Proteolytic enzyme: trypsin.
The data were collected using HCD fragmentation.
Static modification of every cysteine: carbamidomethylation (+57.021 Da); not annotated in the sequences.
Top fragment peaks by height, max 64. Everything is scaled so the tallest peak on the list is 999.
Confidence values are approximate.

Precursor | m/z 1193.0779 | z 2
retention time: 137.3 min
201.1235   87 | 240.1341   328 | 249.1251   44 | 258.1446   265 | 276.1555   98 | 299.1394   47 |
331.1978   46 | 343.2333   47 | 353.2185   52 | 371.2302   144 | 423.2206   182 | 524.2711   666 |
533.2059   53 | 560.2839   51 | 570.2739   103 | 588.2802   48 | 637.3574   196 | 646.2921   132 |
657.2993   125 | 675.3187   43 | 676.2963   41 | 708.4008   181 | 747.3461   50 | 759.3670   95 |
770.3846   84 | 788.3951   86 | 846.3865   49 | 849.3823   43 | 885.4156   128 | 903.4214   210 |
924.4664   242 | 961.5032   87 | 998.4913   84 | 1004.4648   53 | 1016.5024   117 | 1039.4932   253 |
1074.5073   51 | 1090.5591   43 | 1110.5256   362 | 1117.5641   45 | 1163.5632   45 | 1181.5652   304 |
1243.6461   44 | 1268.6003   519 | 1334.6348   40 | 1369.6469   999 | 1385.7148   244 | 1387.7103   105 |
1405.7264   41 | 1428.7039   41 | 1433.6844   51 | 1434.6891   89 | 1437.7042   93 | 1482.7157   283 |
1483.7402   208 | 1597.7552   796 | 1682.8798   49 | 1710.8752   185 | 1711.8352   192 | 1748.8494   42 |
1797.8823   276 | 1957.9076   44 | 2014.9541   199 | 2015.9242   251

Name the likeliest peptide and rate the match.
1) GSLLGCSIDITSAADSEAITFQ(+0.98)K [firm]

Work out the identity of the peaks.
  201.1235 internal SL
  240.1341 b3-H2O
  249.1251 internal TF
  258.1446 b3
  276.1555 y2
  343.2333 a4
  353.2185 b4-H2O
  371.2302 b4
  423.2206 y3
  524.2711 y4
  560.2839 a6
  570.2739 b6-H2O
  588.2802 b6
  637.3574 y5
  657.2993 b7-H2O
  675.3187 b7
  708.4008 y6
  770.3846 b8-H2O
  788.3951 b8
  885.4156 b9-H2O
  903.4214 b9
  924.4664 y8
  998.4913 b10-H2O
  1016.5024 b10
  1039.4932 y9
  1110.5256 y10
  1117.5641 b11
  1163.5632 y11-H2O
  1181.5652 y11
  1268.6003 y12
  1369.6469 y13
  1482.7157 y14
  1597.7552 y15
  1797.8823 y17
  1957.9076 y18

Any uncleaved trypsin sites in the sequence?
Zero.

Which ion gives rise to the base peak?
For m/z 1369.6469, the assignment is y13: the last 13 residues (TSAADSEAITFQK), charge 1+.

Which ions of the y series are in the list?
y2, y3, y4, y5, y6, y8, y9, y10, y11, y12, y13, y14, y15, y17 and y18.

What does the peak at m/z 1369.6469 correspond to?
m/z 1369.6469 corresponds to y13, i.e. the last 13 residues (TSAADSEAITFQK), charge 1+.